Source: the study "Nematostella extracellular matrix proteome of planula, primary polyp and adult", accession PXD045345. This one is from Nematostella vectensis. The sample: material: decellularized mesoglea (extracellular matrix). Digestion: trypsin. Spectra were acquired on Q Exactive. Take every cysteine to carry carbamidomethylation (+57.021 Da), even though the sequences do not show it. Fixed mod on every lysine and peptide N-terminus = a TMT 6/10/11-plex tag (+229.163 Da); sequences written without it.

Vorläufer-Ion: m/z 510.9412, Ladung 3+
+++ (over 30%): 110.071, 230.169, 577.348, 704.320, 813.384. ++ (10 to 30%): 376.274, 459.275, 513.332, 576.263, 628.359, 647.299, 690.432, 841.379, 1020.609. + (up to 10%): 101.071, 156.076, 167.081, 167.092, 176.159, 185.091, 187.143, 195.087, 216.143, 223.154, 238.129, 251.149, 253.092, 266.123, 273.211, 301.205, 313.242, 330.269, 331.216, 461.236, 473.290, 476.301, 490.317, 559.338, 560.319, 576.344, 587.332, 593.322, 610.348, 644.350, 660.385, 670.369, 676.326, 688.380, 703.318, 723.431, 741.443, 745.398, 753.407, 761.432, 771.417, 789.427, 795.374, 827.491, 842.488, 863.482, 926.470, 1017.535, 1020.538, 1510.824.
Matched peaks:
110.071	H immonium
167.092	internal-GH-CO
195.087	internal-GH
223.154	internal-HI-CO
230.169	tag ion
251.149	internal-HI
266.123	internal-AGH
273.211	a1
301.205	b1
376.274	y1
461.236	b2
473.290	y2-NH3
490.317	y2
559.338	y3-H2O
560.319	y3-NH3
576.263	b3
577.348	y3
647.299	b4
676.326	a5
690.432	y4
704.320	b5
813.384	a6
827.491	y5
841.379	b6
Leading candidate: ACDAGHISNK 0.99
Mods: only the fixed ones
Molecular formula: C58[13C]8H109N17[15N]2O20S
Precursor error: -0.5 ppm
Share of listed intensity explained: 69%
From protein: Isovaleryl-CoA dehydrogenase, mitochondrial (NEMVEDRAFT_v1g194219, A7SWC2)
Residues: 345-354
Protein's organism: Nematostella vectensis